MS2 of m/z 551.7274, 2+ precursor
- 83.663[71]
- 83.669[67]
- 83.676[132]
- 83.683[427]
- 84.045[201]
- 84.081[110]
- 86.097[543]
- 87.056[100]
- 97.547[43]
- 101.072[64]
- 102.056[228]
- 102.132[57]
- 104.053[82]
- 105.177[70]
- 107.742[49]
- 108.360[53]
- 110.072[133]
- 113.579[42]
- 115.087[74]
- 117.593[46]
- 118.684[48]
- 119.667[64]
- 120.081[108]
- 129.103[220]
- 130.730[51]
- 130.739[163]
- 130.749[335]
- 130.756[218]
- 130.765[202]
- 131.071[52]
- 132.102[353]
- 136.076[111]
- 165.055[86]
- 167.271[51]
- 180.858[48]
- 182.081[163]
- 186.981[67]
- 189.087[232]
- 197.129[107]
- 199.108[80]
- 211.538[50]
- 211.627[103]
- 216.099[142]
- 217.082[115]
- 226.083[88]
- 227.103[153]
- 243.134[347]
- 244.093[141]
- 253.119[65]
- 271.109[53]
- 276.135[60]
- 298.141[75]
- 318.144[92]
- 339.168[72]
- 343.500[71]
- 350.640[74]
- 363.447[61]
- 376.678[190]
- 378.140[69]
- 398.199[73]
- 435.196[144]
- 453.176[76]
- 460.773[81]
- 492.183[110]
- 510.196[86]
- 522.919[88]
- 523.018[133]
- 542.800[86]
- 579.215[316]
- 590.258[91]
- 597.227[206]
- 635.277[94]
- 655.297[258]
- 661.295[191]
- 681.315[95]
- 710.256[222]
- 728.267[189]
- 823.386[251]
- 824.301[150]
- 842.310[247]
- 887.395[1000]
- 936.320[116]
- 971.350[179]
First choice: EEHNSMNEL
Confidence in the match: 99%
Close rivals: -
Modified residues: none
Chemical formula: C43H67N13O19S
Share of listed intensity explained: 32%
Bonds covered: 5 of 8
Organism: Homo sapiens
Fragment annotation: imm E-H2O = 84.045 | imm L/I = 86.097 | imm N = 87.056 | a1 = 102.056 | imm M = 104.053 | imm H = 110.072 | y1 = 132.102 | y2-H2O = 243.134 | b3-H2O = 378.140 | b4-H2O = 492.183 | b4 = 510.196 | b5-H2O = 579.215 | b5 = 597.227 | b6-H2O = 710.256 | b6 = 728.267 | b7-H2O = 824.301 | b7 = 842.310 | b8 = 971.350

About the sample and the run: The origin of the sample is Homo sapiens. The sample: material: xenograft tumor from NSG mouse; clinical group: acute myeloid leukemia; extract: MHC class I peptides. Digestion enzyme: none used. The instrument was Q Exactive HF.